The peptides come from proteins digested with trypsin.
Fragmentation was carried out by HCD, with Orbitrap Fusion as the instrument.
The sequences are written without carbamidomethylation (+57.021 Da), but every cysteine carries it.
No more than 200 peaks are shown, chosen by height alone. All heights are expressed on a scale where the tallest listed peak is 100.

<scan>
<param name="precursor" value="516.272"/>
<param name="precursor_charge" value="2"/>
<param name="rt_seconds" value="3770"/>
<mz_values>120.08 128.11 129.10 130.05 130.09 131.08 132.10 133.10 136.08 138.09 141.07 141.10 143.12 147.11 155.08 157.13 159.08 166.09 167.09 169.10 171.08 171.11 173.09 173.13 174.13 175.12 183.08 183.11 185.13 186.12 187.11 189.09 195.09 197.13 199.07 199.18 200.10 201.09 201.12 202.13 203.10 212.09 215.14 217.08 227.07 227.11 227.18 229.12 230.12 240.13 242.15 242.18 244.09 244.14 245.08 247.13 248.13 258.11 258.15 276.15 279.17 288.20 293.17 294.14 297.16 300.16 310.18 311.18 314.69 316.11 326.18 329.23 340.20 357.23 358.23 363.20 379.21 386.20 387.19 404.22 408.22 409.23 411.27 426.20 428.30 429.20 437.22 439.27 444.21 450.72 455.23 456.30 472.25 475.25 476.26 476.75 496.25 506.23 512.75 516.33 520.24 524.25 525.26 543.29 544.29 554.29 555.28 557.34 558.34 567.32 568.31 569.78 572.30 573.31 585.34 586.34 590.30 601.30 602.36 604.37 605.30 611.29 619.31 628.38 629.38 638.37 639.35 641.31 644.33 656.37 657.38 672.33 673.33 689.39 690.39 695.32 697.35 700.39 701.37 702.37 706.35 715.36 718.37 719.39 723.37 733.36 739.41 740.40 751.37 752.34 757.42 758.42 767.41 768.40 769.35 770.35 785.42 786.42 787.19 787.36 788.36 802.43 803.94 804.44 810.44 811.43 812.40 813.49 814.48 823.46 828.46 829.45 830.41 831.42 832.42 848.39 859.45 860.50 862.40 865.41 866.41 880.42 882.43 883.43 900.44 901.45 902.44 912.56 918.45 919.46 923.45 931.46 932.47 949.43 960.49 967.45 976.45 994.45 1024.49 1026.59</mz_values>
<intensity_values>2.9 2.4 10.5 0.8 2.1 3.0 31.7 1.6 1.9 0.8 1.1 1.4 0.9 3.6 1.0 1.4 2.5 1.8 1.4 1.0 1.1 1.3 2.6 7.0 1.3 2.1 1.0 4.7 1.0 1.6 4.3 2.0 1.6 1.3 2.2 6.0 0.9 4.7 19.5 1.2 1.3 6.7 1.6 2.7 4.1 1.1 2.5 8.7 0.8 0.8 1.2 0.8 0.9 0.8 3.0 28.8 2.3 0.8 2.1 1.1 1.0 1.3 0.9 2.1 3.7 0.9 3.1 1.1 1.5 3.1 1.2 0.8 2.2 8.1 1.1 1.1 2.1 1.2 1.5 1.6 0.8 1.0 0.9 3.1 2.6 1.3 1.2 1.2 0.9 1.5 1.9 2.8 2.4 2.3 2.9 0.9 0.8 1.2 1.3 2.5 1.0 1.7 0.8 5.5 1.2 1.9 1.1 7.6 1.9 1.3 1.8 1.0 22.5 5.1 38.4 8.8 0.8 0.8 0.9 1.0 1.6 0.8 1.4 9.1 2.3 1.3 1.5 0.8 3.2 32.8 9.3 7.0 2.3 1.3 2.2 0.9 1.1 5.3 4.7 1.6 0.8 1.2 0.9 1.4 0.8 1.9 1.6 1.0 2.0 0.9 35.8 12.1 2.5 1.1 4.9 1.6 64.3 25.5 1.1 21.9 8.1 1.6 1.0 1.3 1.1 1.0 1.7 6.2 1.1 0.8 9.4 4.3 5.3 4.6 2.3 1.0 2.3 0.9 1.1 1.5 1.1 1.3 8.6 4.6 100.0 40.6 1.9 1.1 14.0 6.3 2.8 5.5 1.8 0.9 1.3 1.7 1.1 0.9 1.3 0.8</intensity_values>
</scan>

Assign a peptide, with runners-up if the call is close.
ISRVEAEDL
How sure: very strong
Alternatives: none found

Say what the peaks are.
y1 132.10
y2 247.13
y8 918.45
b2 201.12
b3 357.23
b4 456.30
b5 585.34
b5 2+ 293.17
b6 656.37
b7 785.42
b8 900.44
b8 2+ 450.72
y2-H2O 229.12
y4-H2O 429.20
b2-H2O 183.11
b3-NH3 340.20
b4-NH3 439.27
b5-H2O 567.32
b5-NH3 568.31
b6-NH3 639.35
b7-H2O 767.41
b8-H2O 882.43
a2 173.13
a3 329.23
a5 557.34
a6 628.38
a7 757.42
internal-EA-CO 173.09
internal-EA-H2O 183.08
internal-EA 201.09
internal-ED-CO 217.08
internal-ED-H2O 227.07
internal-ED 245.08
internal-VEA 300.16
internal-AED 316.11
internal-SRVE 472.25
y1 isotope 133.10
a2 isotope 174.13
b2 isotope 202.13
y2-H2O isotope 230.12
y2 isotope 248.13
b3 isotope 358.23
b5 isotope 586.34
a6 isotope 629.38
b6 isotope 657.38
a7 isotope 758.42
b7 isotope 786.42
b8-H2O isotope 883.43
b8 isotope 901.45
b8 2nd isotope 902.44
y8 isotope 919.46

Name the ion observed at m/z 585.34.
At m/z 585.34 the ion is b5, which denotes the first 5 residues (ISRVE), charge 1+.

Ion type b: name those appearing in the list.
b2, b3, b4, b5, b6, b7 and b8.

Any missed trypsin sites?
It contains 1, located after R3.

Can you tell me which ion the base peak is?
The signal at m/z 900.44 corresponds to b8, namely the first 8 residues (ISRVEAED), charge 1+.